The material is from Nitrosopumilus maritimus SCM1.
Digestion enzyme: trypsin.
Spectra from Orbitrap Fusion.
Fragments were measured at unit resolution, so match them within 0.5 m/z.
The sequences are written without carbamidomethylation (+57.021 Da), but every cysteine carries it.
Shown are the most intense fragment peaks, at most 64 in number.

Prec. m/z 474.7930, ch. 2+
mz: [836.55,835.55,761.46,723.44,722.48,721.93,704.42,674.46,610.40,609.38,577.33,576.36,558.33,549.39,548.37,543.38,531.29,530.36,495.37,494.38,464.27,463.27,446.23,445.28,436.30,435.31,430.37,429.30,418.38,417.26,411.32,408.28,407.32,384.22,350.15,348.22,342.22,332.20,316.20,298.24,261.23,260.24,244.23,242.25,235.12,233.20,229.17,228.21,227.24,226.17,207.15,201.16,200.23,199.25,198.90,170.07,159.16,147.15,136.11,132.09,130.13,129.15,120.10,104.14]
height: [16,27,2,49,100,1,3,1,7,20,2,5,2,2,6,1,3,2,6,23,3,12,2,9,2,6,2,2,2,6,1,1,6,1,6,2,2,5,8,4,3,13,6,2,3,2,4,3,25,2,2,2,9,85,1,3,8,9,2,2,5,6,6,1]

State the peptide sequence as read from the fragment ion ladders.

The precursor at m/z 474.7930 with charge 2+ has a neutral mass of 947.571 Da.

y ions: C-terminus first, starting mass water plus a proton (19.018):
y1 147.15: +128.13 = K/Q
y2 260.24: +113.09 = L/I
y3 407.32: +147.08 = F
y4 494.38: +87.06 = S
y5 609.38: +115.00 = D
y6 722.48: +113.10 = L/I
y7 835.55: +113.07 = L/I
Remaining mass between the last y ion and MH+: 113.03 = L/I

We match the spectrum to IILDSFLK, calculated mass 947.569 Da. These steps cannot tell L from I or K from Q.

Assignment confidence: very high, 99%
Annotated peaks: 722.48 = y6 | 199.25 = a2 | 723.44 = y6 isotope | 835.55 = y7 | 227.24 = b2 | 494.38 = y4 | 609.38 = y5 | 836.55 = y7 isotope | 260.24 = y2 | 147.15 = y1 | 610.40 = y5 isotope | 129.15 = y1-H2O | 495.37 = y4 isotope | 407.32 = y3 | 120.10 = imm F | 704.42 = y6-H2O | 242.25 = y2-H2O | 408.28 = y3 isotope